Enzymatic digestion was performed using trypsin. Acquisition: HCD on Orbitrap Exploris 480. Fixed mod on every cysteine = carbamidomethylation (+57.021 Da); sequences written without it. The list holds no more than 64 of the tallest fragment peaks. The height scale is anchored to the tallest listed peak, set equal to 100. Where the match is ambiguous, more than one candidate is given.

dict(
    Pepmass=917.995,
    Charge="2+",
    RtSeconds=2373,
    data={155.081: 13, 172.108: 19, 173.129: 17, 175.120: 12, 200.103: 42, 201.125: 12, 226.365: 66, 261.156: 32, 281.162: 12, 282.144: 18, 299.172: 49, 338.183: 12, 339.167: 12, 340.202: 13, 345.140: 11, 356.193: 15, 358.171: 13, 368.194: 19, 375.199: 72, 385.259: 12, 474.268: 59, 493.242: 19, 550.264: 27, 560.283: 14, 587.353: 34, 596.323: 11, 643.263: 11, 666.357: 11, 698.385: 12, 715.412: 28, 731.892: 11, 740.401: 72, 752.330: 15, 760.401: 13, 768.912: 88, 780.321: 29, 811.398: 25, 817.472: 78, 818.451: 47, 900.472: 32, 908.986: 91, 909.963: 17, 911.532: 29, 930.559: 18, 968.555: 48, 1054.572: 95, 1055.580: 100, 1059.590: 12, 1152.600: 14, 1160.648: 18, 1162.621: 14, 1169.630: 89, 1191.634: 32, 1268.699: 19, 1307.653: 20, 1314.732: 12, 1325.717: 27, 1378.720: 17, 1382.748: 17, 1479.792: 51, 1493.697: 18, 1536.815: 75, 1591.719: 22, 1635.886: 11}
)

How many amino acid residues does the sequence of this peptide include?
19 amino acid residues.

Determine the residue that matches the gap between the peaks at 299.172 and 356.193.
The observed gap, 57.021, agrees with the residue mass of glycine (G), 57.021.

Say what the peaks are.
y2+ +NK at 261.156, y3+ +N at 375.199, y4+ +V at 474.268, y5+ +I at 587.353, y6+ +Q at 715.412, y8+ +PV at 911.532, y9+ +G at 968.555, y10+ +S at 1055.580, y11+ +N at 1169.630, y12+ +V at 1268.699, y13+ +G at 1325.717, y14+ +G at 1382.748, y15+ +P at 1479.792, y15++ at 740.401, y16+ +G at 1536.815, y16++ at 768.912, y17+ +V at 1635.886, y17++ at 818.451, b2+ +QA at 200.103, b3+ +V at 299.172, b4+ +G at 356.193, b8+ at 666.357, y3-NH3+ at 358.171, y6-NH3+ at 698.385, y11-NH3+ at 1152.600, y15-NH3++ at 731.892, y16-NH3++ at 760.401, b3-H2O+ at 281.162, b3-NH3+ at 282.144, b4-H2O+ at 338.183, b4-NH3+ at 339.167, b6-NH3+ at 493.242, b7-NH3+ at 550.264, a2+ at 172.108, p-H2O++ at 908.986, internal-GP at 155.081

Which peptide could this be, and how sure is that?
#1 QAVGPGGVNSGPVQIVNNK, 0.99

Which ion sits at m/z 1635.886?
For m/z 1635.886, the assignment is y17+: the last 17 residues (VGPGGVNSGPVQIVNNK), charge 1+.

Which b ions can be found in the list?
b2, b3, b4 and b8.

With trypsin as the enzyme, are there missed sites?
No missed cleavages.